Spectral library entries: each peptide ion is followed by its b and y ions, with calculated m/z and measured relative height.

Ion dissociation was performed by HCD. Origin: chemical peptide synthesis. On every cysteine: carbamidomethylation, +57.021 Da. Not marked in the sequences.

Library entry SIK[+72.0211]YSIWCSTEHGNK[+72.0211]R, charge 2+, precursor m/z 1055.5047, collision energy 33
175.119:341 [y1],
201.123:156 [b2],
401.239:1000 [b3],
546.299:140 [y4],
683.358:445 [y5],
1000.481:515 [y8]

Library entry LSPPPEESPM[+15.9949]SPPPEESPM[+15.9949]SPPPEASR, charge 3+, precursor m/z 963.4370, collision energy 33
175.119:1000 [y1],
1081.487:399 [b10]

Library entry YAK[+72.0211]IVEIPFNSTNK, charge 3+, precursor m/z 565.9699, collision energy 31
131.081:19 [y2++],
147.113:131 [y1],
282.143:38 [y5++],
324.192:30 [b5++],
404.203:240 [y7++],
435.224:234 [b3],
445.255:61 [b7++],
449.235:61 [y4],
460.745:18 [y8++],
525.267:14 [y9++],
548.308:139 [b4],
563.278:98 [y5],
567.316:1000 [b9++],
647.376:73 [b5],
710.347:131 [y6],
718.377:81 [b12++],
731.401:26 [y12++],
775.398:43 [b13++],
776.419:94 [b6],
807.400:245 [y7],
920.484:2 [y8]

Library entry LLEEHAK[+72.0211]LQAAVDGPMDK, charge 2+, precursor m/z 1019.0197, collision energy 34
147.113:97 [y1],
227.175:165 [b2],
262.140:297 [y2],
356.218:55 [b3],
393.180:36 [y3],
490.233:242 [y4],
547.254:1000 [y5],
567.811:40 [b9++],
603.330:42 [b10++],
622.320:233 [b5],
662.281:405 [y6],
693.357:439 [b6],
761.350:130 [y7],
776.893:85 [y14++],
832.387:198 [y8],
841.414:33 [y15++],
893.473:421 [b7],
903.424:193 [y9],
1006.557:227 [b8],
1031.483:134 [y10],
1134.615:198 [b9],
1144.567:177 [y11],
1205.652:140 [b10],
1276.690:139 [b11],
1344.683:170 [y12],
1375.758:55 [b12],
1415.720:146 [y13],
1490.785:48 [b13],
1547.806:29 [b14],
1552.779:53 [y14]